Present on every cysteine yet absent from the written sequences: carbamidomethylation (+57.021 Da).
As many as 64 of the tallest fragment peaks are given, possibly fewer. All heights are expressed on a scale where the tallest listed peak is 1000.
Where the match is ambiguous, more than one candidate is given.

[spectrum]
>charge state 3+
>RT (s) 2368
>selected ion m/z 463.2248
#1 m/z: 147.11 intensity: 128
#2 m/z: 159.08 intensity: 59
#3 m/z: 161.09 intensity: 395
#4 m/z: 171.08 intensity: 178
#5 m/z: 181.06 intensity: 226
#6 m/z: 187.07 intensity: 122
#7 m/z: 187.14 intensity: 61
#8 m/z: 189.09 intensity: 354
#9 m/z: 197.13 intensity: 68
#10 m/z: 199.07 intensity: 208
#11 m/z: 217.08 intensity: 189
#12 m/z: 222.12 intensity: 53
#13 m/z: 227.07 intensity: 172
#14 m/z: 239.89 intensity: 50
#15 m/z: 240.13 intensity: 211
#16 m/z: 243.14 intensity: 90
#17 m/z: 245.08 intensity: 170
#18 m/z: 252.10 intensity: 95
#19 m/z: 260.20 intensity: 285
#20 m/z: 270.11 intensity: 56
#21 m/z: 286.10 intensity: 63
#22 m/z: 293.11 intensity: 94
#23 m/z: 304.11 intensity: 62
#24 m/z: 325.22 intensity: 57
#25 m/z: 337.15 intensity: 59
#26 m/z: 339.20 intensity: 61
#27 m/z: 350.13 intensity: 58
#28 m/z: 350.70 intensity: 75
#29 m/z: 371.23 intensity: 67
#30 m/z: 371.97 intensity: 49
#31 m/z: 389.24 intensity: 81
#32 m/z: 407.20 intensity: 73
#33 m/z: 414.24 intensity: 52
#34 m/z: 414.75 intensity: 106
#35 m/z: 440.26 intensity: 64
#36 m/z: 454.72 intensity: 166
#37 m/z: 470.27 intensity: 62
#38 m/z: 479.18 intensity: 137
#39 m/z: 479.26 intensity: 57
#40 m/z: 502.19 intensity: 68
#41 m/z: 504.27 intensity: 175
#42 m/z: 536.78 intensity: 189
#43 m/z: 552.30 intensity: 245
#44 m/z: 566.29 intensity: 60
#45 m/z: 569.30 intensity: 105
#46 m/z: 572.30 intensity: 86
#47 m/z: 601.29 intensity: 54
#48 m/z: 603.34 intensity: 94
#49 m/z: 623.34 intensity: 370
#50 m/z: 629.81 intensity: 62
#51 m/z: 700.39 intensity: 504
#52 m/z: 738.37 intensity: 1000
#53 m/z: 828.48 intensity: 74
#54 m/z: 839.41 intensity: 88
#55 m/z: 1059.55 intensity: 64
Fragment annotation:
  504.27 y4
  603.34 y5 +V
  700.39 y6 +P
  350.70 y6²⁺
  828.48 y7 +K
  414.75 y7²⁺
  536.78 y9²⁺ +DE
  572.30 y10²⁺ +A
  245.08 b2 +ED
  243.14 y2-H2O
  470.27 y8-H2O²⁺
  227.07 b2-H2O
  217.08 a2
  325.22 int. KPV
  569.30 int. PVKDE
Proposed peptide: EDADEKPVKDEL (high)
Theoretical neutral mass: 1386.6515 Da; Error: +0.8 ppm; Explained intensity: 27%; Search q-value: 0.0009; Source protein: Protein disulfide-isomerase (BV898_18808, A0A9X6NJJ5); Neutral mass: 1386.653 Da; Stretches of unproven order: E1-D2, D4-E5, K9-L12

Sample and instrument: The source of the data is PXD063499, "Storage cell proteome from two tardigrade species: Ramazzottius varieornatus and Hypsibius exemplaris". The study covers Ramazzottius varieornatus and Hypsibius exemplaris. Sample conditions: material: storage cells; treatment: starved 48 h. Protease for the digest: trypsin. Fragmentation: HCD; instrument: Orbitrap Exploris 480.